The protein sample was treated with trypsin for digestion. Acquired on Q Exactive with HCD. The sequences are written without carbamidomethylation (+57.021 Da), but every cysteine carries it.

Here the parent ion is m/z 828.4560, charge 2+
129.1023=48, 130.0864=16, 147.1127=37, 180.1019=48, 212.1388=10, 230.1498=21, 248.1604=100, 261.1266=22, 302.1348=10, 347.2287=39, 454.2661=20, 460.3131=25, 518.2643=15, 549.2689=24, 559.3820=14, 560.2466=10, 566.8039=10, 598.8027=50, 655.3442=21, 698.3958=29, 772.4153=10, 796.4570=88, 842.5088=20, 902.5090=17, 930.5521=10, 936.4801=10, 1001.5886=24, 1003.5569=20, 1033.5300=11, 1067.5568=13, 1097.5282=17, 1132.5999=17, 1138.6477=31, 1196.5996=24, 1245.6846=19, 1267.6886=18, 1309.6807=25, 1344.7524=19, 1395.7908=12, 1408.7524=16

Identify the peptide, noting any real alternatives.
LM(+15.99)KEHAELEVLVTK [99%]

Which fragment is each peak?
y1-H2O at 129.1023, y1-NH3 at 130.0864, y1 at 147.1127, y2-H2O at 230.1498, y2 at 248.1604, b2 at 261.1266, y3 at 347.2287, b4-CH4SO at 454.2661, y4 at 460.3131, b4 at 518.2643, b9²⁺ at 549.2689, y5 at 559.3820, b10²⁺ at 598.8027, b11²⁺ at 655.3442, y12²⁺ at 698.3958, parent-CH4SO²⁺ at 796.4570, y8 at 930.5521, y9 at 1001.5886, b9-CH4SO at 1033.5300, b9 at 1097.5282, b10-CH4SO at 1132.5999, y10 at 1138.6477, b10 at 1196.5996, b11-CH4SO at 1245.6846, y11 at 1267.6886, b11 at 1309.6807, b12-CH4SO at 1344.7524, y12 at 1395.7908, b12 at 1408.7524

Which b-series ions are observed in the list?
b2, b4, b9, b10, b11 and b12.

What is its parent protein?
Peptide chain release factor 1 (prfA, A3DIL4, Acetivibrio thermocellus), residues 34 to 47.

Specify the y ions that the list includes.
y1, y2, y3, y4, y5, y8, y9, y10, y11 and y12.